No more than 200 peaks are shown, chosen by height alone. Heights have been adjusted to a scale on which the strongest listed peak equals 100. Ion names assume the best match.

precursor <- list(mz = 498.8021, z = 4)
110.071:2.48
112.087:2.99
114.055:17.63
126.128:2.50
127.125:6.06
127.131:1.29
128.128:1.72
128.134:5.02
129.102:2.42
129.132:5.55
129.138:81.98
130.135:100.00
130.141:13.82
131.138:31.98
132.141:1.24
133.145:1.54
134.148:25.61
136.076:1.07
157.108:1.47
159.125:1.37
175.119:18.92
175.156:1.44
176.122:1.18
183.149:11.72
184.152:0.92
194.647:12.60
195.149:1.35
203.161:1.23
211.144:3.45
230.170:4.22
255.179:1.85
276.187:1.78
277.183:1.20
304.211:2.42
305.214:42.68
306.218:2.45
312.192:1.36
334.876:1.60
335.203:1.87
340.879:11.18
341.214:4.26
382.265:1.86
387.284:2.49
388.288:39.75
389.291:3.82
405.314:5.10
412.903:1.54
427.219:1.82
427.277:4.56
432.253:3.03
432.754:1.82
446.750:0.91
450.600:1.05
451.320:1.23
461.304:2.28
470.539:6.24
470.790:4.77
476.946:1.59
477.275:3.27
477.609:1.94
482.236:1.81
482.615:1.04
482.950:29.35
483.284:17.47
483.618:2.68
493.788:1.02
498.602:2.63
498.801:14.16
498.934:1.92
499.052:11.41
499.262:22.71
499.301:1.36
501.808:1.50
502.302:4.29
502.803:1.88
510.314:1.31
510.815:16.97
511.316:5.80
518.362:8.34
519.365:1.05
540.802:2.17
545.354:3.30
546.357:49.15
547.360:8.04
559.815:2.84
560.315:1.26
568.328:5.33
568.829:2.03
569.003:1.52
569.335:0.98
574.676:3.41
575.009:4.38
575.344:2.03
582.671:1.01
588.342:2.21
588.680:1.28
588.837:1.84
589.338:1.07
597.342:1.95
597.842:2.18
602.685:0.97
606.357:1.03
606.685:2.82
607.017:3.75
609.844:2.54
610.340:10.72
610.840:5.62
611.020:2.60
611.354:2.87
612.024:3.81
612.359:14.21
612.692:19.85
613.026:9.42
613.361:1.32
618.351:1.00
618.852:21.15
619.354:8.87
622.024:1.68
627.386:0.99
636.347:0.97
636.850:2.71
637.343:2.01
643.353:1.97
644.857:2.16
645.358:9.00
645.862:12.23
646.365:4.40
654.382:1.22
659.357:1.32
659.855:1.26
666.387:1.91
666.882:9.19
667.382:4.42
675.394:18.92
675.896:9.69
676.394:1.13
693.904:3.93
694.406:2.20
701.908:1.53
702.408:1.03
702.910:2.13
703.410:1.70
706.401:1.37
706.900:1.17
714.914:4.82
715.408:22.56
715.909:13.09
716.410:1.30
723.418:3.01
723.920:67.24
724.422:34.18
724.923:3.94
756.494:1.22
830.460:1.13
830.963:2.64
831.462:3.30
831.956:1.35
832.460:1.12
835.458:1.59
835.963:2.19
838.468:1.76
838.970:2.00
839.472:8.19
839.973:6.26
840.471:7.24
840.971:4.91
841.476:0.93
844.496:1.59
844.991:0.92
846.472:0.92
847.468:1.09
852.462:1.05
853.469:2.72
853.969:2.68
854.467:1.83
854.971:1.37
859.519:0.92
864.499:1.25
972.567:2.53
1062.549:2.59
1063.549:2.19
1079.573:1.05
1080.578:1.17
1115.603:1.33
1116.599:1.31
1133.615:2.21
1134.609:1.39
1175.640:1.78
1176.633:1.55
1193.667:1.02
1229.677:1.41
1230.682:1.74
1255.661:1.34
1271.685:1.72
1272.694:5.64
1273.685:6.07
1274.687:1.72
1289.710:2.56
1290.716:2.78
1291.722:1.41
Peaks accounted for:
y1 +R	175.119
y3++ +K[TMTpro]R	382.265
y3+++	255.179
y5++ +QE	510.815
y5+++	340.879
y6++ +D	568.328
y7++ +T	618.852
y7+++	412.903
y8++ +L	675.394
y8+++	450.600
y9++ +P	723.920
y9+++	482.950
y10++++ +K[TMTpro]	470.539
b1 +[Acetyl]-A	114.055
b2 +K[TMTpro]	546.357
b4 +PL	756.494
b6 +TD	972.567
b8 +QE	1229.677
y1-H2O	157.108
y5-H2O++	501.808
y5-NH3++	502.302
y6-NH3++	559.815
y7-H2O++	609.844
y7-NH3++	610.340
y8-H2O++	666.387
y8-NH3++	666.882
y9-H2O++	714.914
y9-NH3++	715.408
a2	518.362
p++++	498.801
internal PL-CO	183.149
internal PL	211.144
internal PLT	312.192
internal PLTD	427.219
Imm-R-NH3	112.087
whole tag	305.214
reporter ion	126.128
reporter ion	127.125
reporter ion	127.131
reporter ion	128.128
reporter ion	128.134
reporter ion	129.132
reporter ion	129.138
reporter ion	130.135
reporter ion	130.141
reporter ion	131.138
reporter ion	132.141
reporter ion	133.145
reporter ion	134.148
y1 iso1	176.122
internal PL-CO iso1	184.152
whole tag iso1	306.218
y5+++ iso1	341.214
y10++++ iso1	470.790
y9+++ iso1	483.284
y9+++ iso2	483.618
p++++ iso1	499.052
p++++ iso2	499.301
y5-NH3++ iso1	502.803
y5++ iso1	511.316
a2 iso1	519.365
b2 iso1	547.360
y6-NH3++ iso1	560.315
y6++ iso1	568.829
y6++ iso2	569.335
y7-NH3++ iso1	610.840
y7++ iso1	619.354
y8-NH3++ iso1	667.382
y8++ iso1	675.896
y8++ iso2	676.394
y9-NH3++ iso1	715.909
y9-NH3++ iso2	716.410
y9++ iso1	724.422
y9++ iso2	724.923
b8 iso1	1230.682
Ranked matches: {"[Acetyl]-AK[TMTpro]PLTDQEK[TMTpro]RR": "99%"}
Modified residues: acetylation on the N-terminus, a TMTpro tag on K2 and a TMTpro tag on K9
Formula: C74[13C]14H152N22[15N]4O25
Monoisotopic mass: 1991.1773 Da
Share of listed intensity explained: 68%
Protein: Glycogen phosphorylase, liver form (Pygl, Q9ET01)
Residues the ladder does not order: Q7-E8, K9-R10

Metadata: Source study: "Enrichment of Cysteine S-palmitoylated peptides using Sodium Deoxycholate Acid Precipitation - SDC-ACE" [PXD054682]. Species in the dataset: Acyrthosiphon pisum and Mus musculus. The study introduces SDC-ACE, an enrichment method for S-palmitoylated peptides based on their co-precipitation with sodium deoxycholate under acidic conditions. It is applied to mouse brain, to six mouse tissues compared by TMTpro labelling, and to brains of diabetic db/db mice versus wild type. The sample: material: tissue membrane protein fraction (pooled TMT mix of six tissues); tmt channels: kidney, heart, brain, liver, brown adipose tissue, white adipose tissue (2 replicates each), tissue mixture; extract: SDC-ACE enriched de-palmitoylated peptides; method: TMTpro labelling, high pH RP fractionation, Orbitrap Exploris 480, HCD; fraction: high pH fraction 05. Digestion of the proteins employed trypsin. Fragmented by HCD.